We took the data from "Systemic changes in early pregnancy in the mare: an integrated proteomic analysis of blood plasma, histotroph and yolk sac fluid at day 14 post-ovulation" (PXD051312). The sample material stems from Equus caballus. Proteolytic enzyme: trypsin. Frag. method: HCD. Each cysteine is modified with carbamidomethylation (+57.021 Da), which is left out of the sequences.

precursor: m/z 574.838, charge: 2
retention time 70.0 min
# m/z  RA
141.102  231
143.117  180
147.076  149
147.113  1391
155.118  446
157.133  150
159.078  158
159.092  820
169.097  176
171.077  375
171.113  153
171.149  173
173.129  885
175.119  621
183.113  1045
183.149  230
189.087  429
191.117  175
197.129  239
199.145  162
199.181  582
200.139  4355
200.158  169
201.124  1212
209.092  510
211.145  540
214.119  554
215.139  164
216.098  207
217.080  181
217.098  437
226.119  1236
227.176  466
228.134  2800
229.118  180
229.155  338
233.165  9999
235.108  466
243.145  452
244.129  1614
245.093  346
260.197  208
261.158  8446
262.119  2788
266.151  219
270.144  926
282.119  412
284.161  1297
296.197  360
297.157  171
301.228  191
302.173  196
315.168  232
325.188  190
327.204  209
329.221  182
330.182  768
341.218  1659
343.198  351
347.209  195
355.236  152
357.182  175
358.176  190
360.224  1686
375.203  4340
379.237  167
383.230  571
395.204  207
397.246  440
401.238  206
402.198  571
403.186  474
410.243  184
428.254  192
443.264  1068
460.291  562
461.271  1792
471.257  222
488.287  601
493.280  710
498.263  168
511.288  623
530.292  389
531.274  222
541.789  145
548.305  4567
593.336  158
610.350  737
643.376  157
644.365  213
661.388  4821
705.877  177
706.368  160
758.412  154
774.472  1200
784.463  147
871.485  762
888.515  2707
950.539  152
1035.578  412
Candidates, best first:
* LFNIISTVNK | very high
Elemental formula: C53H89N13O15
Monoisotopic mass: 1147.6601 Da
Explained intensity: 79%
Bond coverage: 9 of 9
Source protein: Beta-hexosaminidase (HEXB, F6VE62)
Neutral mass: 1147.661 Da
Order taken from the database: none
Interpreted peaks:
233.17 → a2
261.16 → b2
661.39 → y6
548.31 → y5
200.14 → internal-NI-28
375.20 → b3
228.13 → internal-NI
262.12 → internal-FN
888.52 → b8
461.27 → y4
360.22 → y3
341.22 → internal-NII
244.13 → y2-17
147.11 → y1
284.16 → internal-IST-18
201.12 → internal-IS
774.47 → y7
443.26 → y4-18
183.11 → internal-IS-18
173.13 → internal-IS-28
871.49 → b8-17
488.29 → b4
199.18 → internal-II-28
402.20 → internal-STVN
460.29 → a4
214.12 → internal-VN
227.18 → internal-II
243.15 → y2-18
189.09 → internal-ST
1035.58 → y9
530.29 → y5-18
171.08 → internal-ST-18
343.20 → y3-17
315.17 → internal-TVN
471.26 → b4-17
531.27 → y5-17
644.37 → y6-17
401.24 → internal-ISTV
302.17 → internal-IST
347.21 → a3
358.18 → b3-17
297.16 → internal-TVN-18
643.38 → y6-18